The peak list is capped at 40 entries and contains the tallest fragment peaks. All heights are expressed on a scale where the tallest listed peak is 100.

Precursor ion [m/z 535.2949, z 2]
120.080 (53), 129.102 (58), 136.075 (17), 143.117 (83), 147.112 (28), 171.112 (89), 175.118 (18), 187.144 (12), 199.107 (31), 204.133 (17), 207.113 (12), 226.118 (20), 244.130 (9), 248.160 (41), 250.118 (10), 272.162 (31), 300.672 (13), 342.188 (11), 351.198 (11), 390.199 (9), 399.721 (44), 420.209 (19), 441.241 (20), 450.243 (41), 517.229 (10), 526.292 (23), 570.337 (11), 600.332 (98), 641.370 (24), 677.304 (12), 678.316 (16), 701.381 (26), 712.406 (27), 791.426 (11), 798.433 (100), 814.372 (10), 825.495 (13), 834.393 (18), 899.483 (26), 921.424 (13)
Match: GITPTPLGEGK 0.99
Calculated monoisotopic mass: 1068.5815 Da; Mass error: -5.9 ppm; Explained intensity: 67%; Bonds covered: 7 of 10; Order not shown by the fragments: G1-I2, P6-L7, G8-E9
Identified fragments: 798.433 y8, 600.332 y6, 171.112 b2, 143.117 a2, 129.102 y1-H2O, 399.721 y8^2, 450.243 y9^2, 272.162 b3, 199.107 int. TP, 147.112 y1, 899.483 y9, 701.381 y7, 526.292 precursor-H2O^2, 441.241 y9-H2O^2, 204.133 y2, 300.672 y6^2, 351.198 y7^2, 342.188 y7-H2O^2, 390.199 y4

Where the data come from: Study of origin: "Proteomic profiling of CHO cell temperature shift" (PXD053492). In terms of species, the sample is from Cricetulus griseus. Sample details: strain: CHO-K1 (monoclonal antibody producing); material: cells; medium: SFM-II; treatment: temperature shift to 31 °C. Proteins were proteolysed with trypsin. Measured on Orbitrap Eclipse (HCD).